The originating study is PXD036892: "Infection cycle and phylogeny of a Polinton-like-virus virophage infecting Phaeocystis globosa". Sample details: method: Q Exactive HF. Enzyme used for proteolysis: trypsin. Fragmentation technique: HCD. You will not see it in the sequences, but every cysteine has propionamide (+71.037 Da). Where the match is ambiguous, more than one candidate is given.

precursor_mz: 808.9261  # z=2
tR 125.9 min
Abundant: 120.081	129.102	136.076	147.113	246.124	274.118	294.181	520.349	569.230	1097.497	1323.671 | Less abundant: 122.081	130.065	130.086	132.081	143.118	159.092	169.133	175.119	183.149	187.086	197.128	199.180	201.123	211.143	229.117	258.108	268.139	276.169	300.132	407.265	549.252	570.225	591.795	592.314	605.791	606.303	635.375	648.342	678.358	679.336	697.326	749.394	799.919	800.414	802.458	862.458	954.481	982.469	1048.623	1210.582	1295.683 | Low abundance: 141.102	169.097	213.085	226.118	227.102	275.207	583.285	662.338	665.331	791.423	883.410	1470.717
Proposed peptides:
- (-17.03)-QRGEDKWVDLIFK (99%)
Modifications: cyclisation to pyroglutamate on the N-terminus | Chemical formula: C75H113N19O21 | Precursor error: +1.1 ppm | Explained intensity: 60% | Bond coverage: 9 of 12 | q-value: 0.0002 | Source protein: Elongation factor Tu, chloroplastic (tufA, A0A891ZN32) | Protein positions: 188-200 | Precursor neutral mass: 1615.838 Da
Labelled peaks: 120.081 (F immonium); 129.102 (y(1)-H2O); 130.086 (y(1)-NH3); 147.113 (y(1)); 159.092 (W immonium); 201.123 (internal-DL-CO); 229.117 (internal-DL); 268.139 (b(2)); 276.169 (y(2)-H2O); 294.181 (y(2)); 407.265 (y(3)); 520.349 (y(4)); 549.252 (b(9)^2+); 569.230 (b(5)); 605.791 (b(10)^2+); 635.375 (y(5)); 662.338 (b(11)^2+); 697.326 (b(6)); 799.919 (precursor-H2O^2+); 800.414 (precursor-NH3^2+); 883.410 (b(7)); 954.481 (a(8)); 982.469 (b(8)); 1048.623 (y(8)); 1097.497 (b(9)); 1210.582 (b(10)); 1323.671 (b(11))